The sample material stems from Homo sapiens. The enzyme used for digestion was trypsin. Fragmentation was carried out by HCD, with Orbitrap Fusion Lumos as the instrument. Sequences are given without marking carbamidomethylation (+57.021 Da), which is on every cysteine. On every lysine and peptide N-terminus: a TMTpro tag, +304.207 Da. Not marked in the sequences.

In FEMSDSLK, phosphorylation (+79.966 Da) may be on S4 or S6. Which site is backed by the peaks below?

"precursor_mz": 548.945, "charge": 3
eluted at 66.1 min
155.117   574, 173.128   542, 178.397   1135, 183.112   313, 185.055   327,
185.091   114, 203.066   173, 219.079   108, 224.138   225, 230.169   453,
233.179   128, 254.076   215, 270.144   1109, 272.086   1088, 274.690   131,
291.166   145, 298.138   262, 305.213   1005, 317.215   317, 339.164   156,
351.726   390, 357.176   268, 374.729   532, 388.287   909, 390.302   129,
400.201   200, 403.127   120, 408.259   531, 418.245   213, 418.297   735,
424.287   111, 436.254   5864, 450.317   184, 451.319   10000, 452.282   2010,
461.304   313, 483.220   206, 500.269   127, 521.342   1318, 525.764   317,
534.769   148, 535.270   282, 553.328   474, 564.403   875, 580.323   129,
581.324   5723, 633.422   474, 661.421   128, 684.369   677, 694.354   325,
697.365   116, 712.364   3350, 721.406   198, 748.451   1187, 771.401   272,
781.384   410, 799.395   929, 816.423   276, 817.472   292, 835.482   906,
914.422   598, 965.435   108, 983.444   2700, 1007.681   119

What is seen for b4 at 799.395 and b5 at 914.422 fits S6 and does not fit S4. Position of the modification: S6. Written out: FEMSDS[Phospho]LK.

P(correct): 99%
Fragment annotation: 185.055 -> internal SD-H2O; 203.066 -> internal SD; 219.079 -> internal MS; 305.213 -> intact tag; 317.215 -> y3-H3PO4²⁺; 374.729 -> y4-H3PO4²⁺; 418.245 -> y5-H3PO4²⁺; 424.287 -> a1; 451.319 -> y1; 452.282 -> b1; 553.328 -> a2; 564.403 -> y2; 581.324 -> b2; 633.422 -> y3-H3PO4; 684.369 -> a3; 694.354 -> b3-H2O; 712.364 -> b3; 748.451 -> y4-H3PO4; 771.401 -> a4; 781.384 -> b4-H2O; 799.395 -> b4; 835.482 -> y5-H3PO4; 914.422 -> b5; 983.444 -> b6-H3PO4